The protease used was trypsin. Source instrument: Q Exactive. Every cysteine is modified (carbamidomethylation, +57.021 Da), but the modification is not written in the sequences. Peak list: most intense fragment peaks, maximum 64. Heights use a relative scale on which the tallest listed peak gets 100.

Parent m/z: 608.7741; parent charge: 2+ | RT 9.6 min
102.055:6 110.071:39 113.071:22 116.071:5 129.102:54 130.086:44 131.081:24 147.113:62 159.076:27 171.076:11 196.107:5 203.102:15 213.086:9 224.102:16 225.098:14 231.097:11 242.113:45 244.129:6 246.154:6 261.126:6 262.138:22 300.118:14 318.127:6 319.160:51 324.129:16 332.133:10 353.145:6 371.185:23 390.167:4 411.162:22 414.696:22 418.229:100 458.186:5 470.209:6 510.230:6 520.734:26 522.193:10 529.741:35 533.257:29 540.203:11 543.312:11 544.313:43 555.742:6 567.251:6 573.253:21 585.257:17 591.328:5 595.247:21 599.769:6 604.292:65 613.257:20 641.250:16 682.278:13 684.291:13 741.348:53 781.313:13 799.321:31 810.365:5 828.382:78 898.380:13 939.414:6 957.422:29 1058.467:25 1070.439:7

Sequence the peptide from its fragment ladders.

Precursor (2+) at m/z 608.7741: neutral mass 1215.534 Da.

The y ladder begins at 19.018 (water plus a proton) and is read from the C-terminus:
y1 147.113: +128.095 = K
y2 262.138: +115.025 = D
y3 319.160: +57.022 = G
y4 418.229: +99.069 = V
y5 533.257: +115.028 = D
y6 604.292: +71.035 = A
y7 741.348: +137.056 = H
y8 828.382: +87.034 = S
y9 957.422: +129.040 = E
y10 1058.467: +101.045 = T
MH+ - last y ion: 158.07 = tentatively A + S, or G + T, order unknown

Starting from a proton (1.007), the b series reads from the N-terminus:
b2 159.076: +158.069 = tentatively A + S, or G + T, order unknown
b 613.257: +454.181 = a stretch that the mass alone does not identify
b 684.291: +71.034 = A
b 799.321: +115.030 = D
b 898.380: +99.059 = V
b 1070.439: +172.059 = tentatively D + G, order unknown
Whole peptide (MH+, less water) minus the last b ion: 128.09 = K

The steps fix [gap 158.069]TESHADVGDK, where a mass stands for residues that they leave open.

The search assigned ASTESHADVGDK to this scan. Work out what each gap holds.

158.069 = AS (calculated 158.069)
Its calculated mass is 1215.537 Da, and the precursor gives 1215.534.

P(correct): 0.99
What each peak is: 418.23 = y4, 828.38 = y8, 604.29 = y6, 147.11 = y1, 129.10 = y1-H2O, 741.35 = y7, 319.16 = y3, 242.11 = b3-H2O, 130.09 = y1-NH3, 110.07 = immonium H, 529.74 = y10^2, 799.32 = b8, 957.42 = y9, 533.26 = y5, 159.08 = b2, 520.73 = y10-H2O^2, 1058.47 = y10, 131.08 = a2, 371.19 = y7^2, 414.70 = y8^2, 411.16 = SHAD internal, 262.14 = y2, 573.25 = y11^2, 595.25 = b6-H2O, 613.26 = b6, 585.26 = a6, 324.13 = HAD internal, 203.10 = TE-CO internal, 300.12 = STE-H2O internal, 225.10 = SH internal, 781.31 = b8-H2O, 684.29 = b7, 898.38 = b9, 231.10 = TE internal, 213.09 = TE-H2O internal, 1070.44 = b11, 318.13 = STE internal, 939.41 = y9-H2O, 470.21 = y9-H2O^2, 599.77 = parent-H2O^2, 244.13 = y2-H2O, 102.06 = immonium E, 458.19 = b5-H2O, 810.37 = y8-H2O